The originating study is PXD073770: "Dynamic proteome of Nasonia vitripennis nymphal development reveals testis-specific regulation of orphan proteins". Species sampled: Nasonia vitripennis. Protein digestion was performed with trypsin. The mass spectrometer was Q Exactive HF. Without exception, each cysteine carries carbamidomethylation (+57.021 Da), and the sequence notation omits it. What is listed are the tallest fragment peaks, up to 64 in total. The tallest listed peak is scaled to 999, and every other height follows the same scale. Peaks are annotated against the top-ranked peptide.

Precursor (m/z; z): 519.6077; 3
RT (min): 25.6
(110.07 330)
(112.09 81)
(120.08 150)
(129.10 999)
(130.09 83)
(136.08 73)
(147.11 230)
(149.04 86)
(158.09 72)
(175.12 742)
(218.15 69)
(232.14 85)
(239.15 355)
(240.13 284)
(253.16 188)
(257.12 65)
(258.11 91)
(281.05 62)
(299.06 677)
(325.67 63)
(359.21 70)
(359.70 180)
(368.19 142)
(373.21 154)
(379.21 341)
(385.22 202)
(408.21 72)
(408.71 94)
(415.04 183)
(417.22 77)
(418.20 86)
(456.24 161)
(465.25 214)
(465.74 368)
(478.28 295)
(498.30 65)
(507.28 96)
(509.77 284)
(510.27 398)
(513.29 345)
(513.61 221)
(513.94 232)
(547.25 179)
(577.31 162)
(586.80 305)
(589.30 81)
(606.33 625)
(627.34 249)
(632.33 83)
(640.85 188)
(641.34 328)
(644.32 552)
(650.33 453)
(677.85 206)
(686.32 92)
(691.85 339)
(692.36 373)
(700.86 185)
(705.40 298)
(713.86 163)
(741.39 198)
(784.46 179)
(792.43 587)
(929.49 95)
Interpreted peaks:
- 175.12: y1+ +R
- 418.20: y3+ +NE
- 547.25: y4+ +E
- 408.71: y6++ +LR
- 465.74: y7++ +N
- 586.80: y9++ +LE
- 644.32: y10++ +D
- 385.22: b3+ +IRD
- 498.30: b4+ +L
- 627.34: b5+ +E
- 741.39: b6+ +N
- 691.85: b11++
- 158.09: y1-NH3+
- 686.32: y5-NH3+
- 713.86: y11-NH3++
- 253.16: b2-NH3+
- 368.19: b3-NH3+
- 513.94: p-NH3+++
- 112.09: immonium R-NH3
- 692.36: b11++ isotope
Proposed sequence: IRDLENLRENER, confident
Mods: none
Formula: C63H109N23O23
Calculated monoisotopic mass: 1555.8067 Da
Intensity explained: 32%
Backbone bonds with an ion: 8 of 11
Source protein: Lamin Dm0 (100122279, A0A7M7GAW3)
Apparently also in the isolation window: QKQQIHSVQVFGR (3+, m/z 518.96): y2+ 232.14, y3+ 379.21, y4+ 478.28, y5+ 606.33, y6+ 705.40, y7+ 792.43, y8+ 929.49